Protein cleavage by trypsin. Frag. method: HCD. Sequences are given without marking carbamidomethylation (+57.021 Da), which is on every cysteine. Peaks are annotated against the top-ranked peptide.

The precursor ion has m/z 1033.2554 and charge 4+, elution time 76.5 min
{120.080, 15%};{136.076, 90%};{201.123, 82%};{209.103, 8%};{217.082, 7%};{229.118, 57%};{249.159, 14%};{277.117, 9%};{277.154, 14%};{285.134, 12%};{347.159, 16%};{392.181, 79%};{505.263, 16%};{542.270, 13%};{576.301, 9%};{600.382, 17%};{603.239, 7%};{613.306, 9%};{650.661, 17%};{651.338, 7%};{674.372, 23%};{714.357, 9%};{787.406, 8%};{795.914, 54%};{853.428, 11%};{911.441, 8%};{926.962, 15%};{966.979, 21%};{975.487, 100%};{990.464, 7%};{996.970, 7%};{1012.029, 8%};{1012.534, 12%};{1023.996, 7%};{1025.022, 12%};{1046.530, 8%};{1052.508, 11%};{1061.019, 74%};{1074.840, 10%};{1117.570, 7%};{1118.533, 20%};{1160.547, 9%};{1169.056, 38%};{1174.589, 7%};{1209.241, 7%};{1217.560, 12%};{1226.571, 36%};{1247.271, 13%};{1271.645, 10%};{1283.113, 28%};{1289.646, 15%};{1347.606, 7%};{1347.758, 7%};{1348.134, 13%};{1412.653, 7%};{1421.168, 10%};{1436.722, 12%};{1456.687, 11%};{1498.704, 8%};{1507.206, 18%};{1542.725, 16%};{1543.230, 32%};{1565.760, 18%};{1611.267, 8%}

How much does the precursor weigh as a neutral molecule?
Neutral mass: 4128.992 Da; formula: (m/z − 1.00728) × 4.

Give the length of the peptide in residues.
36 residues.

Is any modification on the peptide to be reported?
None.

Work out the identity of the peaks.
{"y_5": 600.38, "y_11++": 674.37, "y_13++": 795.91, "y_14++": 853.43, "y_15++": 926.96, "y_16++": 975.49, "y_16+++": 650.66, "y_18++": 1061.02, "y_19++": 1118.53, "y_20++": 1169.06, "y_21++": 1226.57, "y_22++": 1283.11, "y_24++": 1421.17, "y_25++": 1456.69, "y_26++": 1507.21, "y_27++": 1542.73, "y_28++": 1611.27, "y_32+++": 1209.24, "b_2": 229.12, "b_3": 392.18, "b_4": 505.26, "b_5": 576.30, "b_9": 1046.53, "b_10": 1117.57, "b_12": 1289.65, "b_13": 1436.72, "b_14": 1565.76, "y_13-NH3++": 787.41, "y_16-NH3++": 966.98, "y_17-NH3++": 1024.00, "y_18-NH3++": 1052.51, "y_20-NH3++": 1160.55, "y_21-H2O++": 1217.56, "y_24-NH3++": 1412.65, "y_26-NH3++": 1498.70, "b_12-H2O": 1271.65, "a_2": 201.12, "internal HA": 209.10, "internal DT": 217.08, "internal LY-CO": 249.16, "internal FE": 277.12, "internal LY": 277.15, "internal FH": 285.13, "internal PFDQD": 603.24, "F immonium": 120.08, "Y immonium": 136.08, "y_27++ isotope": 1543.23}

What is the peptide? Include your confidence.
#1 DLYLASVFHATAFELDTDGNPFDQDIYGREELRSPK (confident)

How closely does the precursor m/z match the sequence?
Calc. m/z 1033.2499, error +5.3 ppm.

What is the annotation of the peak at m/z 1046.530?
The peak at m/z 1046.530 belongs to b_9, i.e. the first 9 residues (DLYLASVFH), charge 1+.

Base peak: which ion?
Ion: y_16++. m/z: 975.487. Corresponds to the last 16 residues (PFDQDIYGREELRSPK), charge 2+.